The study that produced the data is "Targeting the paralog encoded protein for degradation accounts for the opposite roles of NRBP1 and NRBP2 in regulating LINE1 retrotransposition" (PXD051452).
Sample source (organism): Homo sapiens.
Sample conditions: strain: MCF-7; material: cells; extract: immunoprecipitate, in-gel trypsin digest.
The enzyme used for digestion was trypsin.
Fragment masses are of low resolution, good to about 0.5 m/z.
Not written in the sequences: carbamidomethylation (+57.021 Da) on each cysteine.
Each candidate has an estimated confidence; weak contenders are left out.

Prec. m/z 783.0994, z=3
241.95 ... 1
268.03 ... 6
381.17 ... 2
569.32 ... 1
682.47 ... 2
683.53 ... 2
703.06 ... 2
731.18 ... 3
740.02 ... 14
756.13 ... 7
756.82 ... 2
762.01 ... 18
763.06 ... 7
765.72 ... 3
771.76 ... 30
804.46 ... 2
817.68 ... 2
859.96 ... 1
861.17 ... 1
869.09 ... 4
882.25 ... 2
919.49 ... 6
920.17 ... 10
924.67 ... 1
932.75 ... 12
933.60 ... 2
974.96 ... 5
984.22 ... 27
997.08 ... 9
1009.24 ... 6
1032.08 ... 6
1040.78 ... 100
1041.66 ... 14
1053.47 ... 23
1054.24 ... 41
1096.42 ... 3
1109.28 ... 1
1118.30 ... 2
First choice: [Delta:H(2)C(2)]-LQLETEIEALKEELLFM[Oxidation]KK
Assignment confidence: 0.85
Modifications: an acetaldehyde adduct on the N-terminus and oxidation on M17
Calculated monoisotopic mass: 2346.2756 Da
Intensity explained: 46%
Bond coverage: 5 of 18
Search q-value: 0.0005
Organism: Homo sapiens
Fragment ions:
| m/z | ion |
|---|---|
| 268.03 | b2 |
| 381.17 | b3 |
| 683.53 | y11²⁺ |
| 869.09 | y14²⁺ |
| 919.49 | y15²⁺ |
| 974.96 | y16-H2O²⁺ |
| 984.22 | y16²⁺ |
| 1040.78 | y17²⁺ |
| 1053.47 | y8 or b9 |